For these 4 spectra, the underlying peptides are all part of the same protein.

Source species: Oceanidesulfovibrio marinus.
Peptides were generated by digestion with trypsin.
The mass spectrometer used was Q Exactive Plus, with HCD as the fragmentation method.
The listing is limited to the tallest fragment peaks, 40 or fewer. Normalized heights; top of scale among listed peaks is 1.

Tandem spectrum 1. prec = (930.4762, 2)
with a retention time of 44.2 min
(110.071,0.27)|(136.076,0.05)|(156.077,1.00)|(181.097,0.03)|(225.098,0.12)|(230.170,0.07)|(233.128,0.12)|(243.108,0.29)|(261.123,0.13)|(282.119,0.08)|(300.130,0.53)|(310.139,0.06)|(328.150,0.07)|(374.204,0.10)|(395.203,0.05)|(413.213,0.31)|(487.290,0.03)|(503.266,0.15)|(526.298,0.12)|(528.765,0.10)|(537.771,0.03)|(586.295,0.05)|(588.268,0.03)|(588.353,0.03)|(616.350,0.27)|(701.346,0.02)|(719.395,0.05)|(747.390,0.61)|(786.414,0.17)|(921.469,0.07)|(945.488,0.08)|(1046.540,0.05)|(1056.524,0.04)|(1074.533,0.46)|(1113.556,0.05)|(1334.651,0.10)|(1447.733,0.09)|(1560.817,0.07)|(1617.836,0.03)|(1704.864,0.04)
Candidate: (tmt)-GSEIMPTEPYLLGSH
Estimated confidence: almost certain
Peak assignments: 110.071 is immonium H; 136.076 is immonium Y; 156.077 is y1; 225.098 is y2-H2O; 230.170 is tag ion; 233.128 is internal PY-CO; 243.108 is y2; 261.123 is internal PY; 282.119 is y3-H2O; 300.130 is y3; 310.139 is internal PTE-H2O; 328.150 is internal PTE; 374.204 is internal PYL; 395.203 is y4-H2O; 413.213 is y4; 487.290 is internal PYLL; 503.266 is b3; 526.298 is y5; 588.268 is internal PTEPY; 588.353 is a4; 616.350 is b4; 701.346 is internal PTEPYL; 719.395 is a5; 747.390 is b5; 786.414 is y7; 921.469 is parent-H2O++; 945.488 is b7; 1046.540 is a8; 1056.524 is b8-H2O; 1074.533 is b8; 1113.556 is y10; 1334.651 is b10; 1447.733 is b11; 1560.817 is b12; 1617.836 is b13; 1704.864 is b14

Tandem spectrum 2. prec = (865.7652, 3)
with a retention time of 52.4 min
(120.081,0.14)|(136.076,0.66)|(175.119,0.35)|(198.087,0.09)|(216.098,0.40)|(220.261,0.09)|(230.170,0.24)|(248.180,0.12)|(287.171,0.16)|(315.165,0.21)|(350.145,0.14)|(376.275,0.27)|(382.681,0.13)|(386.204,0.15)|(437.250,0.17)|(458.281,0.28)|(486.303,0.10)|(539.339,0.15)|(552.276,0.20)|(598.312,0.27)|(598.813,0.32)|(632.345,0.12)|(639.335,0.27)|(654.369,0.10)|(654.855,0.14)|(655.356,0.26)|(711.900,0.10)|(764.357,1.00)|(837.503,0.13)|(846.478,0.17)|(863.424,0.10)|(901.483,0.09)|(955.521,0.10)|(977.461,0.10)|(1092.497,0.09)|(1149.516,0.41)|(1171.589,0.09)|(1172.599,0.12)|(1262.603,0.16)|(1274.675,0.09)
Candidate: SGAVAQGLSAINTYIGDNVPDDYVR
Estimated confidence: almost certain
Peak assignments: 136.076 is immonium Y; 175.119 is y1; 198.087 is b3-H2O; 216.098 is b3; 287.171 is a4; 315.165 is b4; 382.681 is y6++; 386.204 is b5; 437.250 is y3; 552.276 is y4; 764.357 is y6; 863.424 is y7; 955.521 is b11; 977.461 is y8; 1092.497 is y9; 1149.516 is y10; 1262.603 is y11

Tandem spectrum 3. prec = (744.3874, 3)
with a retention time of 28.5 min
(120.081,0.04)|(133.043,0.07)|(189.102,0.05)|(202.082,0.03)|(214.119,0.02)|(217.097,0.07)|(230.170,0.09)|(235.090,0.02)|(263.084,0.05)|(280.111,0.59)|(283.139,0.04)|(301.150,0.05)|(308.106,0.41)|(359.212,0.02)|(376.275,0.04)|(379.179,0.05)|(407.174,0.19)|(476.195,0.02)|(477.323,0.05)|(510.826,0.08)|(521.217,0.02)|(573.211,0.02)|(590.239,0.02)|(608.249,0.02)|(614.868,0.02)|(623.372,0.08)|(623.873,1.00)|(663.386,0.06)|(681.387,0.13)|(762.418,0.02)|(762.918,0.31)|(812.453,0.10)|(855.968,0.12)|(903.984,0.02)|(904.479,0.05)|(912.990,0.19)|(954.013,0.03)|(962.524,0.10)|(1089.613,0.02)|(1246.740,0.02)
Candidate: C(cam)FVNSVYDPEK(tmt)GETK(tmt)
Estimated confidence: almost certain
Peak assignments: 120.081 is immonium F; 133.043 is a1; 202.082 is internal NS; 214.119 is internal VN; 230.170 is tag ion; 280.111 is a2; 283.139 is internal VNS-H2O; 301.150 is internal VNS; 308.106 is b2; 376.275 is y1; 379.179 is a3; 407.174 is b3; 477.323 is y2; 510.826 is y5++; 521.217 is b4; 590.239 is b5-H2O; 608.249 is b5; 614.868 is y7-H2O++; 623.873 is y7++; 663.386 is y4; 681.387 is y8++; 762.918 is y9++; 812.453 is y10++; 855.968 is y11++; 903.984 is y12-H2O++; 904.479 is y12-NH3++; 912.990 is y12++; 954.013 is y13-NH3++; 962.524 is y13++; 1246.740 is y7

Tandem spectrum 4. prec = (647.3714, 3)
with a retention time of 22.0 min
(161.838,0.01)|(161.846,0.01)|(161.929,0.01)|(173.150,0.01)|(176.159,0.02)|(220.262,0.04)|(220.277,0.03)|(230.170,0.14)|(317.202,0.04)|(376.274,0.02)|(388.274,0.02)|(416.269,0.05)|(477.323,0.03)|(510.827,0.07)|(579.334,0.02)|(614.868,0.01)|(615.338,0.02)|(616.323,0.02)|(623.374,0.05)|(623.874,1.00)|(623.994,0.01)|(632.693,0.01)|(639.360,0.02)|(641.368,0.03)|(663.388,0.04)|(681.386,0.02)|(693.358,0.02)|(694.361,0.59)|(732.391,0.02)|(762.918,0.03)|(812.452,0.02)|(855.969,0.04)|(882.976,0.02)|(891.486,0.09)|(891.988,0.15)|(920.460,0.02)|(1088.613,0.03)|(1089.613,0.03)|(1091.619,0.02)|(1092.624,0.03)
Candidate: (tmt)-SVYDPEK(tmt)GETK(tmt)
Estimated confidence: almost certain
Peak assignments: 230.170 is tag ion; 317.202 is b1; 376.274 is y1; 388.274 is a2; 416.269 is b2; 477.323 is y2; 510.827 is y5++; 579.334 is b3; 614.868 is y7-H2O++; 623.874 is y7++; 639.360 is b7++; 641.368 is parent-H2O+++; 663.388 is y4; 681.386 is y8++; 694.361 is b4; 732.391 is b9++; 762.918 is y9++; 812.452 is y10++; 920.460 is b6

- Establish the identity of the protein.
  Adenylyl-sulfate reductase subunit alpha (DQK91_00230, A0A6P1ZPA3).

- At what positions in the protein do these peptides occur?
  SGAVAQGLSAINTYIGDNVPDDYVR (67-91), GSEIMPTEPYLLGSH (404-418), CFVNSVYDPEKGETK (638-652), SVYDPEKGETK (642-652).

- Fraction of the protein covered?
  8%, that is 55 of 664 residues.